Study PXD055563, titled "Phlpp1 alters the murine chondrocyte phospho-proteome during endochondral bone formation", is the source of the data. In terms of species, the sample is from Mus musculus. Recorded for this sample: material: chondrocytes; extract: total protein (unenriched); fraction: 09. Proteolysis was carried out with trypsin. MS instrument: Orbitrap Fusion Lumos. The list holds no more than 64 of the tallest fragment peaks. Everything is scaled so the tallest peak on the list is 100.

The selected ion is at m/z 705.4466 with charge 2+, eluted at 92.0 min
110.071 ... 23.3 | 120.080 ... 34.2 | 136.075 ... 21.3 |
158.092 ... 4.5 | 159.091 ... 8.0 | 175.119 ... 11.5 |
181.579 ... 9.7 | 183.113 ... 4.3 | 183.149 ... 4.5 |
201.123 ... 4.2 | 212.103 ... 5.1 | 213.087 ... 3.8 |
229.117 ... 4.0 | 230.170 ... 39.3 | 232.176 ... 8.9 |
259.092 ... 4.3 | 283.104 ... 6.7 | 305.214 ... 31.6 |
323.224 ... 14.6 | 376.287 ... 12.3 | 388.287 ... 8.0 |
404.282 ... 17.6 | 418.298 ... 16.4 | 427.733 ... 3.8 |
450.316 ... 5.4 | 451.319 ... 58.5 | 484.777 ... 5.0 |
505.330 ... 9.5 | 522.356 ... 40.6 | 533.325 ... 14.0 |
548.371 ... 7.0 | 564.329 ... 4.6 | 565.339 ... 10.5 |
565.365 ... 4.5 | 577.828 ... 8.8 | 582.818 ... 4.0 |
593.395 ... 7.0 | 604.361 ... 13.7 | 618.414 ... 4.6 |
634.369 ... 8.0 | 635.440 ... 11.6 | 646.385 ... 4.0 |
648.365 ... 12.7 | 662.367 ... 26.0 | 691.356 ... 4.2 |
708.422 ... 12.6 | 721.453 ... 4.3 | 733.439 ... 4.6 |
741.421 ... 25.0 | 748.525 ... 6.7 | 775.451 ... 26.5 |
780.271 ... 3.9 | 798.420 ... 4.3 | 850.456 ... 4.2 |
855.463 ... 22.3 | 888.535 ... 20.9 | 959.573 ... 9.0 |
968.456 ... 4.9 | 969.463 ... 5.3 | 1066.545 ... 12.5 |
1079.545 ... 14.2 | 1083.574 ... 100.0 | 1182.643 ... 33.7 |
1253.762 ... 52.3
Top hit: [TMTpro]-VEEILAK[TMTpro]
Reliability: possible
Lower-ranked matches: [TMTpro]-VEELLAK[TMTpro], possible
I/L variants: identical fragment masses.
Observed mass: 1408.879 Da
Marked peaks (best match):
| m/z | ion |
|---|---|
| 305.214 | intact tag |
| 376.287 | a1 |
| 404.282 | b1 |
| 451.319 | y1 |
| 505.330 | a2 |
| 522.356 | y2 |
| 533.325 | b2 |
| 618.414 | y3-NH3 |
| 634.369 | a3 |
| 635.440 | y3 |
| 662.367 | b3 |
| 748.525 | y4 |
| 775.451 | b4 |
| 888.535 | b5 |
| 959.573 | b6 |